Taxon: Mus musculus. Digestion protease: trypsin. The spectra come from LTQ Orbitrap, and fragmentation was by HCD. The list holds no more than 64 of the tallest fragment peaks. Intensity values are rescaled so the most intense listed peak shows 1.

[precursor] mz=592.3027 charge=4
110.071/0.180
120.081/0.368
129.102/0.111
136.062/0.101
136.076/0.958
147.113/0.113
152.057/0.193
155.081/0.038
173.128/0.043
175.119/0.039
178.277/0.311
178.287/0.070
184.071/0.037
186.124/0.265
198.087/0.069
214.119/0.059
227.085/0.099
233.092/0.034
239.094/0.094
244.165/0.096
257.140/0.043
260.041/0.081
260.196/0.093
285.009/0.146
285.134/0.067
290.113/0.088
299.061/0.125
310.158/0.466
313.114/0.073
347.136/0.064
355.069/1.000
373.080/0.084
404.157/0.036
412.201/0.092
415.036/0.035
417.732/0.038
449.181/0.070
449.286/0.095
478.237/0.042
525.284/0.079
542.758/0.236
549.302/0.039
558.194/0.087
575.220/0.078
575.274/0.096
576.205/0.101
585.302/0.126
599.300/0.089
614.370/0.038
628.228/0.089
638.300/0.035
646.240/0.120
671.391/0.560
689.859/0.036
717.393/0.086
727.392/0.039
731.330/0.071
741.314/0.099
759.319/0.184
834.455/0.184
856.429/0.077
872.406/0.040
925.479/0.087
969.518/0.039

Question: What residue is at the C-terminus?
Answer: Lysine [K].

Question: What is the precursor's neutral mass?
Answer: By the relation M = (m/z − 1.00728) × 4, M is 2365.182 Da.

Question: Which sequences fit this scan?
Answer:
1. NVTKDHIM[+15.9949]EIFSTYGK[+226.0776]IK - 90%

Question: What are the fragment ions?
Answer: 147.113 = y1, 260.196 = y2, 614.370 = y3, 671.391 = y4, 834.455 = y5, 417.732 = y5^2+, 585.302 = y8^2+, 214.119 = b2, 478.237 = b8^2+, 542.758 = b9^2+, 599.300 = b10^2+, 129.102 = y1-18, 186.124 = a2, 525.284 = int(GK[+226.0776]I), 110.071 = H immonium, 120.081 = F immonium, 136.076 = Y immonium